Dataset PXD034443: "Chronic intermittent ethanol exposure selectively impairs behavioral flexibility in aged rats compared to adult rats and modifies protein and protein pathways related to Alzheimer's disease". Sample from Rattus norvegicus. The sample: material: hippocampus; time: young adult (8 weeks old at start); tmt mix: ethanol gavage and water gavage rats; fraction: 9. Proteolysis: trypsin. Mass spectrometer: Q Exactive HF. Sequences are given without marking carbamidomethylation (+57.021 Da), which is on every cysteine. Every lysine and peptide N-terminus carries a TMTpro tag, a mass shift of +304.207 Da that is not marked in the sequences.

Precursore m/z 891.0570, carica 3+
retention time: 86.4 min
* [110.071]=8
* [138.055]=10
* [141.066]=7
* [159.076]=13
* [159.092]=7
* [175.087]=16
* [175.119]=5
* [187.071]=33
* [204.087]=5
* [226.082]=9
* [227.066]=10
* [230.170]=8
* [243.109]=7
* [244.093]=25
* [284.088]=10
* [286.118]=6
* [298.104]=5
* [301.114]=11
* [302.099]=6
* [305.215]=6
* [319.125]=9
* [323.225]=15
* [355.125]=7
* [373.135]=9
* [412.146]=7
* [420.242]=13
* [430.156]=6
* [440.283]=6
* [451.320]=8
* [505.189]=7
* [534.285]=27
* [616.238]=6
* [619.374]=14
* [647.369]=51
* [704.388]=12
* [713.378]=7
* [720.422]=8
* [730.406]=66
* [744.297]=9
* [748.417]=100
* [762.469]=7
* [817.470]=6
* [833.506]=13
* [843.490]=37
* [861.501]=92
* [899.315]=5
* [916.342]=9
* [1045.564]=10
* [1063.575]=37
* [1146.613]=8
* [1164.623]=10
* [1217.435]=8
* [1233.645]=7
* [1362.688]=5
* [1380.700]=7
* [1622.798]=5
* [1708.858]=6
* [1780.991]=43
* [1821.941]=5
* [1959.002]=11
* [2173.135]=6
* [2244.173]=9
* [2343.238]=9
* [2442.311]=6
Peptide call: DNLTLW(ox)TSENQGDEGDAGEGEN (strong)
Modifications: oxidation on W6
Elemental formula: C102[13C]7H164N28[15N]2O48
Calculated monoisotopic mass: 2670.1490 Da
Error: +0.1 ppm
Cleavages seen: 11 of 21
Order not fixed by the main ion series: S8-E9, N10-Q11, G12-A17, G18-E19, G20-N22
Peak labels:
| m/z | ion |
|---|---|
| 159.08 | int. EG-CO |
| 159.09 | immonium W |
| 187.07 | int. EG |
| 243.11 | int. NQ |
| 244.09 | y2-H2O |
| 301.11 | y3-H2O |
| 302.10 | y3-NH3 |
| 305.22 | cleaved tag |
| 319.13 | y3 |
| 373.14 | int. EGDA |
| 420.24 | b1 |
| 430.16 | y4-H2O |
| 505.19 | y5 |
| 534.29 | b2 |
| 619.37 | a3 |
| 647.37 | b3 |
| 720.42 | a4 |
| 730.41 | b4-H2O |
| 748.42 | b4 |
| 833.51 | a5 |
| 843.49 | b5-H2O |
| 861.50 | b5 |
| 1045.56 | b6-H2O |
| 1063.58 | b6 |
| 1146.61 | b7-H2O |
| 1164.62 | b7 |
| 1233.65 | b8-H2O |
| 1362.69 | b9-H2O |
| 1380.70 | b9 |
| 1622.80 | b11 |